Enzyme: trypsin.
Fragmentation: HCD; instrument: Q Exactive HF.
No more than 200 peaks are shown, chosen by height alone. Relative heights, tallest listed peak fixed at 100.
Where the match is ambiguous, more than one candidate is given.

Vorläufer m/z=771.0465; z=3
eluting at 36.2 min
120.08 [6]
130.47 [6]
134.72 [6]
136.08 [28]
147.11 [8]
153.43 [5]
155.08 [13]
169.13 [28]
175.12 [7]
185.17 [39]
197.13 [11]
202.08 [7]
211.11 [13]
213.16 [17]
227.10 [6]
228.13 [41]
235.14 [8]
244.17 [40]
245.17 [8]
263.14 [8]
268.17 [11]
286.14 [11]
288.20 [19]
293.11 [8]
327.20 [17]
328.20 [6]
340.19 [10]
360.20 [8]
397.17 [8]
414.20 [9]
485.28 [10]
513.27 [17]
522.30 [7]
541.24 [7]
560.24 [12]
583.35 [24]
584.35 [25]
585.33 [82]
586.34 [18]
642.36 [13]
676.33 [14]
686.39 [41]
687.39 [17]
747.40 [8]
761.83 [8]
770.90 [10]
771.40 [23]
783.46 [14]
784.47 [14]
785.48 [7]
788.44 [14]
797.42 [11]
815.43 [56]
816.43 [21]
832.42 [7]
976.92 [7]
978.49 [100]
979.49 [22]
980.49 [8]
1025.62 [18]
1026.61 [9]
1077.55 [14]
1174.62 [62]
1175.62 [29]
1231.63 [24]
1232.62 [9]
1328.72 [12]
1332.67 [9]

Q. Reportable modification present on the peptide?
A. Yes. Modification list: oxidation on M9.

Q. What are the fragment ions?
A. 175.12 (y1 +R), 288.20 (y2 +I), 585.33 (y5 +PAE), 686.39 (y6 +T), 815.43 (y7 +E), 978.49 (y8 +Y), 1077.55 (y9 +V), 1174.62 (y10 +P), 1231.63 (y11 +G), 1332.67 (y12 +T), 228.13 (b2 +VQ), 414.20 (b4 +EG), 513.27 (b5 +V), 676.33 (b6 +Y), 832.42 (b8 +VG), 797.42 (y7-18), 211.11 (b2-17), 397.17 (b4-17), 155.08 (internal GP), 169.13 (internal PV-28), 197.13 (internal PV), 235.14 (internal VY-28), 263.14 (internal VY), 286.14 (internal EGV), 293.11 (internal YE), 136.08 (imm Y), 586.34 (y5 M+1), 687.39 (y6 M+1), 816.43 (y7 M+1), 979.49 (y8 M+1), 980.49 (y8 M+2), 1175.62 (y10 M+1)

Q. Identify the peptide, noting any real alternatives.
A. VQEGVYVGM(ox)TGPVYETPAEIR
Estimated confidence: very strong, 99%

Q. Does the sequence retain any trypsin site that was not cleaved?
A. None.

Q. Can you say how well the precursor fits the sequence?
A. The mass error is -1.1 ppm, as the calculated m/z is 771.0473.

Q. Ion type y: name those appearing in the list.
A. y1, y2, y5, y6, y7, y8, y9, y10, y11 and y12.

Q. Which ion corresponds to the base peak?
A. m/z 978.49, ion y8, the last 8 residues (YETPAEIR), charge 1+.